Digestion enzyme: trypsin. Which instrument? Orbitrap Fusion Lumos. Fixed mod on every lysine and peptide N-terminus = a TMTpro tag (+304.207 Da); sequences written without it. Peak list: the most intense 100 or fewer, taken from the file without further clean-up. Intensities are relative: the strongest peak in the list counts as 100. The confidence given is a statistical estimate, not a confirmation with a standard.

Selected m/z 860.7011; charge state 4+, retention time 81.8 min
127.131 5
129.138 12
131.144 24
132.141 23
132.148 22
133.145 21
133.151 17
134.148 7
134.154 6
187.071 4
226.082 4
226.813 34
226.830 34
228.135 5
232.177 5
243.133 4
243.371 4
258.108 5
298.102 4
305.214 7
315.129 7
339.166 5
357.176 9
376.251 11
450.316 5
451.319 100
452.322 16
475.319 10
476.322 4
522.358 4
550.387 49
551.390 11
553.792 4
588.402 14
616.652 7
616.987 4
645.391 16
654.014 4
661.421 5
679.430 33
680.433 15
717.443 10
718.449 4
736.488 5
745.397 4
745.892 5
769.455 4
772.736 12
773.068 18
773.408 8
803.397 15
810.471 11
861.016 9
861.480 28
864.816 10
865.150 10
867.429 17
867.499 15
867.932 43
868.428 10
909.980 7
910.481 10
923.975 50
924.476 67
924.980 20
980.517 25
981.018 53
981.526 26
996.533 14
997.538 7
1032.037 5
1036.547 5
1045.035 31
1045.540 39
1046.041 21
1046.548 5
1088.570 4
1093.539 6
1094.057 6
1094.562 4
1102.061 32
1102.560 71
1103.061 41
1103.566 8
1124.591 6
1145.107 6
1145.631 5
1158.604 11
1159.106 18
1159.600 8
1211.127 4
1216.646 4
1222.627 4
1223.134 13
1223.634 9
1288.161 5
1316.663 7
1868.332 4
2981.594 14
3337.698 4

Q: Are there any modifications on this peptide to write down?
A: Nope.

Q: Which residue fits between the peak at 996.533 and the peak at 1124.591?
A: With a residue mass of 128.059, glutamine (Q) matches the gap of 128.058.

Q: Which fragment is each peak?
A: 127.131 -> tag reporter | 129.138 -> tag reporter | 131.144 -> tag reporter | 132.141 -> tag reporter | 132.148 -> tag reporter | 133.145 -> tag reporter | 133.151 -> tag reporter | 134.148 -> tag reporter | 134.154 -> tag reporter | 187.071 -> internal EG | 228.135 -> internal NL | 243.133 -> internal IE | 258.108 -> internal QE | 305.214 -> cleaved tag | 315.129 -> internal QEG | 357.176 -> internal DQL | 376.251 -> b1 | 451.319 -> y1 | 452.322 -> y1 isotope | 475.319 -> b2 | 476.322 -> b2 isotope | 550.387 -> y2 | 551.390 -> y2 isotope | 553.792 -> y7-H2O++ | 588.402 -> b3 | 661.421 -> y3-H2O | 679.430 -> y3 | 680.433 -> y3 isotope | 717.443 -> b4 | 718.449 -> b4 isotope | 745.892 -> b11++ | 803.397 -> b12++ | 810.471 -> y4 | 867.429 -> b13++ | 867.499 -> y5 | 923.975 -> b14++ | 924.476 -> b14++ isotope | 924.980 -> b14++ 2nd isotope | 980.517 -> b15++ | 981.018 -> b15++ isotope | 981.526 -> b15++ 2nd isotope | 996.533 -> y6 | 997.538 -> y6 isotope | 1045.035 -> b16++ | 1045.540 -> b16++ isotope | 1046.041 -> b16++ 2nd isotope | 1046.548 -> b16++ 3rd isotope | 1093.539 -> b17-NH3++ | 1102.061 -> b17++ | 1102.560 -> b17++ isotope | 1103.061 -> b17++ 2nd isotope | 1103.566 -> b17++ 3rd isotope | 1124.591 -> y7 | 1158.604 -> b18++ | 1159.106 -> b18++ isotope | 1159.600 -> b18++ 2nd isotope | 1222.627 -> b19++ | 1316.663 -> b10-H2O

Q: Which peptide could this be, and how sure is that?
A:
1) AVIESENSAERDQLLENLQEGMEVK (99%)

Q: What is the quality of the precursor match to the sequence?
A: We calculate m/z 860.7022, so the error is -1.3 ppm.